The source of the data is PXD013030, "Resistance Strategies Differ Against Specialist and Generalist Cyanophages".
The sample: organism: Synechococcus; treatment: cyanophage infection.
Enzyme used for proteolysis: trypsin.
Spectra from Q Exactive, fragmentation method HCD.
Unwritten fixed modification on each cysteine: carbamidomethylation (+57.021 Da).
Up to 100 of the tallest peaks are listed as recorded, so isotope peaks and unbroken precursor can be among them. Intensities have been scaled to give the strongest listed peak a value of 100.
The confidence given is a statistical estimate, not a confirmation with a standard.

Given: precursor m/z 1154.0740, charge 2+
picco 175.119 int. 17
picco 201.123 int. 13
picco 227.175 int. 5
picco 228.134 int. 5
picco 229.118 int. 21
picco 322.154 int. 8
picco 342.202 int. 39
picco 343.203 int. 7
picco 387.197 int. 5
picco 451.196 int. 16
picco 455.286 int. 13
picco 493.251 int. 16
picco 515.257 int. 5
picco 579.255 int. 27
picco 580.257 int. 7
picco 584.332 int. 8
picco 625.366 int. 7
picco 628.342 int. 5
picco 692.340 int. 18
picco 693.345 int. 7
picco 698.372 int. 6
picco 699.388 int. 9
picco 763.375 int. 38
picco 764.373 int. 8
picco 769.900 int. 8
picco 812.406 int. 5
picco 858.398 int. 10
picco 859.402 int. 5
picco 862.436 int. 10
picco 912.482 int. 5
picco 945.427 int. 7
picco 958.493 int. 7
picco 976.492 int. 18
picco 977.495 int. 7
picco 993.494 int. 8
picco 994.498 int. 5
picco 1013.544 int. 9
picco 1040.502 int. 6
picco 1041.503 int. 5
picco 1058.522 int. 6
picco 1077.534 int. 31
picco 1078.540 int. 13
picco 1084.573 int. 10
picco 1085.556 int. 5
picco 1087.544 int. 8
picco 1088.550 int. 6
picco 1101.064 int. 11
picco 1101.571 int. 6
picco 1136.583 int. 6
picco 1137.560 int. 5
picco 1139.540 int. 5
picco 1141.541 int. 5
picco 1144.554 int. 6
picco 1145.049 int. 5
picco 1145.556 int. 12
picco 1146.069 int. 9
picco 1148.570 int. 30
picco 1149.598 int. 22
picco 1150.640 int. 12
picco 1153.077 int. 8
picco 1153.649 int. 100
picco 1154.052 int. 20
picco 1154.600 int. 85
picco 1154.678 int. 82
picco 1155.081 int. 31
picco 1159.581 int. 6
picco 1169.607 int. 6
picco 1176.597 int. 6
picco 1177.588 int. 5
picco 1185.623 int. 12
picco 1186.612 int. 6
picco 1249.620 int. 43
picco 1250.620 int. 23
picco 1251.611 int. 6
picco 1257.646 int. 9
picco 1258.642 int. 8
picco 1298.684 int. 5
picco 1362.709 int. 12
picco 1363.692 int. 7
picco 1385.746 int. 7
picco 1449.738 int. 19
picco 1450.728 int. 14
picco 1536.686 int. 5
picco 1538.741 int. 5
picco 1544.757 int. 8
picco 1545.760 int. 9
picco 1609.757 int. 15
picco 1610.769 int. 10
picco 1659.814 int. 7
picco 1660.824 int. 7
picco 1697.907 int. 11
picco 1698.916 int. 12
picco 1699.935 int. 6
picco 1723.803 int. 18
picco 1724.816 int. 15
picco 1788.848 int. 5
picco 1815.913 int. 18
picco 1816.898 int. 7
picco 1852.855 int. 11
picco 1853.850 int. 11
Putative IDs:
1. DILLENCSLTATNVALQEM[Oxidation]R - almost certain, 99%
Chemical formula: C95H163N27O35S2 | Matched intensity: 52% | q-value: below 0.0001
Peak annotations: [(1249.620, "y11"), (342.202, "b3"), (763.375, "y6"), (1077.534, "y9"), (1148.570, "y10"), (579.255, "y4"), (1250.620, "y11 M+1"), (229.118, "b2"), (1449.738, "y13"), (976.492, "y8"), (1723.803, "y15"), (692.340, "y5"), (175.119, "y1"), (451.196, "y3"), (1724.816, "y15 M+1"), (1609.757, "y14"), (455.286, "b4"), (201.123, "a2"), (1078.540, "y9 M+1"), (1362.709, "y12"), (1185.623, "y11-CH4SO"), (1145.556, "p-NH3++"), (1852.855, "y16"), (1853.850, "y16 M+1"), (862.436, "y7"), (858.398, "b7"), (1084.573, "y10-CH4SO"), (1610.769, "y14 M+1"), (1013.544, "y9-CH4SO"), (1545.760, "y14-CH4SO"), (584.332, "b5"), (1087.544, "y19-H2O++"), (764.373, "y6 M+1"), (1544.757, "b14"), (322.154, "y2"), (1385.746, "y13-CH4SO"), (977.495, "y8 M+1"), (1660.824, "y15-CH4SO M+1"), (945.427, "b8"), (1659.814, "y15-CH4SO"), (580.257, "y4 M+1"), (693.345, "y5 M+1"), (343.203, "b3 M+1"), (1058.522, "b9"), (698.372, "b6"), (1040.502, "b9-H2O"), (628.342, "y5-CH4SO"), (227.175, "internal-IL"), (1041.503, "b9-H2O M+1"), (1788.848, "y16-CH4SO"), (515.257, "y4-CH4SO"), (387.197, "y3-CH4SO"), (1141.541, "b10-H2O"), (859.402, "b7 M+1")]